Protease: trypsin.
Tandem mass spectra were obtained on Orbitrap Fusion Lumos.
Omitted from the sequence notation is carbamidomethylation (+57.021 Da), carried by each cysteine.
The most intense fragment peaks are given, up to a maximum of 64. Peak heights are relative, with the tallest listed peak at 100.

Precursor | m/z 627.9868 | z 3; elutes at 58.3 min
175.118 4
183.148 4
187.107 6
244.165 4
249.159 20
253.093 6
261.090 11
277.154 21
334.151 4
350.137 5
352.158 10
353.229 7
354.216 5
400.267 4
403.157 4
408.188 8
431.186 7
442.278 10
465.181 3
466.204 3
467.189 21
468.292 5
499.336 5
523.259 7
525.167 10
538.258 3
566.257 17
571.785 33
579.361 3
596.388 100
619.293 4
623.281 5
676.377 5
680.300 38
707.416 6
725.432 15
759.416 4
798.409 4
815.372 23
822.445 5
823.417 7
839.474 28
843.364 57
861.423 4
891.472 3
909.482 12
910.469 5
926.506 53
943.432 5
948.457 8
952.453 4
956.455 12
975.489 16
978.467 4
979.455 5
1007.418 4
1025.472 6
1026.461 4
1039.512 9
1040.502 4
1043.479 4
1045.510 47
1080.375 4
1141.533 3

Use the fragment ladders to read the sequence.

The precursor ion at m/z 627.9868 carries charge 3+, so its neutral mass is 1880.939 Da.

y ions read from the C-terminal end; the starting point is water plus a proton (19.018):
y2 244.165: +225.147 = a gap that fits K + P (order open)
y3 400.267: +156.102 = R
y4 499.336: +99.069 = V
y5 596.388: +97.052 = P
y6 725.432: +129.044 = E
y7 839.474: +114.042 = N
y8 926.506: +87.032 = S
MH+ exceeds the last y ion by 955.44, corresponding to residues not identified by this step

From a start of one proton (1.007), the b ions read from the N-terminal end:
b(n) 352.158: +351.151 = residues not identified by this step
b(n) 467.189: +115.031 = D
b(n) 566.257: +99.068 = V
b(n) 623.281: +57.024 = G
b(n) 680.300: +57.019 = G
b(n) 843.364: +163.064 = Y
b(n) 956.455: +113.091 = L/I
b(n) 1043.479: +87.024 = S

Putting the steps together: <gap 351.151>DVGGYLSNEPVR<gap 225.147>. This is not a full sequence. Mass does not tell L from I, so L stands for either.

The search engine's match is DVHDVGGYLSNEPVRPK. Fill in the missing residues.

DVH accounts for the 351.151 gap (calc. 351.154).
PK accounts for the 225.147 gap (calc. 225.148).
The whole peptide comes to 1880.938 Da, against 1880.939 measured.

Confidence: confident
Marked peaks:
y2 +PK 244.165
y3 +R 400.267
y4 +V 499.336
y5 +P 596.388
y6 +E 725.432
y7 +N 839.474
y8 +S 926.506
b3 +DVH 352.158
b4 +D 467.189
b5 +V 566.257
b6 +G 623.281
b7 +G 680.300
b8 +Y 843.364
b9 +L 956.455
b10 +S 1043.479
y5-NH3 579.361
y6-H2O 707.416
y6-H2O++ 354.216
y7-NH3 822.445
y8-NH3 909.482
b3-H2O 334.151
b10-H2O 1025.472
a2 187.107
a5 538.258
a8 815.372
int(YL-CO) 249.159
int(HD) 253.093
int(YL) 277.154
int(PVR) 353.229